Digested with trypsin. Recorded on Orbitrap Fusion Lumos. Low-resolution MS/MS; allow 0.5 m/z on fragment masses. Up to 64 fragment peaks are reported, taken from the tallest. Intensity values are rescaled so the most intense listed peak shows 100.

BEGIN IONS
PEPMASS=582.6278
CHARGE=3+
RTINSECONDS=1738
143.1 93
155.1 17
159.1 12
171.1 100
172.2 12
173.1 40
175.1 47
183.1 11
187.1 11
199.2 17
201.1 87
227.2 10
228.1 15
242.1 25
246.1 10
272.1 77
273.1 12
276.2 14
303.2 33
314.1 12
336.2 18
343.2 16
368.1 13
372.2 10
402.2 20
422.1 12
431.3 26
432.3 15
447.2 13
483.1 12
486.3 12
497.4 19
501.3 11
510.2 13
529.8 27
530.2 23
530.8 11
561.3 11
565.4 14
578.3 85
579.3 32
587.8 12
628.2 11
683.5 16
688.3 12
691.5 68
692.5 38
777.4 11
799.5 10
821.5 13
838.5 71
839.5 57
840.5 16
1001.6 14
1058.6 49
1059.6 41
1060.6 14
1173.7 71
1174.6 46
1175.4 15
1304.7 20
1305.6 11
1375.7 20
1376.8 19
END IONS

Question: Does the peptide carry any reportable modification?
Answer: No modifications to list.

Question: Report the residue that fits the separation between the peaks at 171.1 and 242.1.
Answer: The step is 71.0; alanine (A) has residue mass 71.0 and matches it.

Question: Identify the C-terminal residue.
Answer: R (arginine).

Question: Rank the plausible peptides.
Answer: VAAEAMDGYFIFKQR (secure)

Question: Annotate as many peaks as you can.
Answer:
b2: 171.1
a2: 143.1
y4: 578.3
y6: 838.5
y9: 1173.7
y5: 691.5
y8: 1058.6
y1: 175.1
y9+i: 1174.6
y8+i: 1059.6
y5+i: 692.5
y2: 303.2
y4+i: 579.3
y8^2: 529.8
y3: 431.3
b3: 242.1
y11: 1375.7
y10: 1304.7
y11+i: 1376.8
a4: 343.2
y7: 1001.6
y6-NH3: 821.5
b7: 688.3
y7^2: 501.3
b14-H2O^2: 777.4
y10+i: 1305.6

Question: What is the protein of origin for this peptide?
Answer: Uncharacterized protein (CHLRE_08g368500v5, A8J450), residues 80 to 94.

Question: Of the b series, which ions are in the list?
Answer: b2, b3 and b7.